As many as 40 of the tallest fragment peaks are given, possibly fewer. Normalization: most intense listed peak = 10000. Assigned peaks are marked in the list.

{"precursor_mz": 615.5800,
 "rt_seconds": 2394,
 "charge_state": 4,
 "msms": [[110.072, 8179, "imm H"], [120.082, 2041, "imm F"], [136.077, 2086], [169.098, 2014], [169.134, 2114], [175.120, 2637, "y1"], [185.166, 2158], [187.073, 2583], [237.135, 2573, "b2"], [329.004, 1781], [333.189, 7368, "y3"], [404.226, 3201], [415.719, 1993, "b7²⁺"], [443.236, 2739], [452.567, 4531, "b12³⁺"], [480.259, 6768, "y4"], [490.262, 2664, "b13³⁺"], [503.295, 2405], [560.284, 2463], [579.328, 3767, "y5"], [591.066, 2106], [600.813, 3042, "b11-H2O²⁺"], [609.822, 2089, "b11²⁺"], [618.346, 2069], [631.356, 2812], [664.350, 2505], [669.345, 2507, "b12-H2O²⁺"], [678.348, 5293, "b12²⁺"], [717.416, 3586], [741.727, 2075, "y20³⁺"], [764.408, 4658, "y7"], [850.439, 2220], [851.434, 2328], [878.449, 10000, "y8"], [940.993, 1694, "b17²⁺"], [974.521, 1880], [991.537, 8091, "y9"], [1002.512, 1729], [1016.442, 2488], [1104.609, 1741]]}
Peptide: VHRPPQDLSTSHILNGQVFASR
Match probability: 0.99
Modifications: none
Molecular formula: C107H171N35O32
Intensity explained: 63%
Cleavages seen: 11 of 21
Source protein: Integral membrane protein GPR137 (GPR137, Q96N19)
Precursor neutral mass: 2458.291 Da

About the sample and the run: Source species: Homo sapiens. Digested with trypsin. Fragmentation = HCD.